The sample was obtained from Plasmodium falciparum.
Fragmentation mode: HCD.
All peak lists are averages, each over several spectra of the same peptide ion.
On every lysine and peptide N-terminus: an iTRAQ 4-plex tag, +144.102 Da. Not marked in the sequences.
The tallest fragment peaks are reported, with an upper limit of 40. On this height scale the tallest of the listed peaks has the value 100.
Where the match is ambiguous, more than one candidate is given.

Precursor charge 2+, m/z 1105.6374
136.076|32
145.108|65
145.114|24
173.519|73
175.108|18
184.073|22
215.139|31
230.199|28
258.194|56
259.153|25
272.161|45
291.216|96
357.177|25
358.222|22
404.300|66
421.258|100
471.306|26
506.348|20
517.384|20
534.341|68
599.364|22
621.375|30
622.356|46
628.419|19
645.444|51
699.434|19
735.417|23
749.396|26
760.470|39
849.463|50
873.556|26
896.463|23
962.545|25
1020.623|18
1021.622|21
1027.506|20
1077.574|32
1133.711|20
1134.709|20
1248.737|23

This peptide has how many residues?
Peptide length = 16 residues.

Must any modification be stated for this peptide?
No reportable modification.

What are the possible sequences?
IYISNNIDLFIDQLLK (confidence 0.99)

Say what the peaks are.
291.22 (y1), 404.30 (y2), 517.38 (y3), 645.44 (y4), 760.47 (y5), 873.56 (y6), 1020.62 (y7), 1133.71 (y8), 1248.74 (y9), 258.19 (b1), 421.26 (b2), 534.34 (b3), 621.38 (b4), 735.42 (b5), 849.46 (b6), 962.55 (b7), 1077.57 (b8), 628.42 (y4-NH3), 230.20 (a1), 506.35 (a3), 357.18 (internal-IDQ), 136.08 (imm. Y), 145.11 (intact tag), 1021.62 (y7 isotope), 1134.71 (y8 isotope)

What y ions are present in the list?
y1, y2, y3, y4, y5, y6, y7, y8 and y9.

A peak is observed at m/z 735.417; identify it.
m/z 735.417 is assigned as b5, that is, the first 5 residues (IYISN), charge 1+.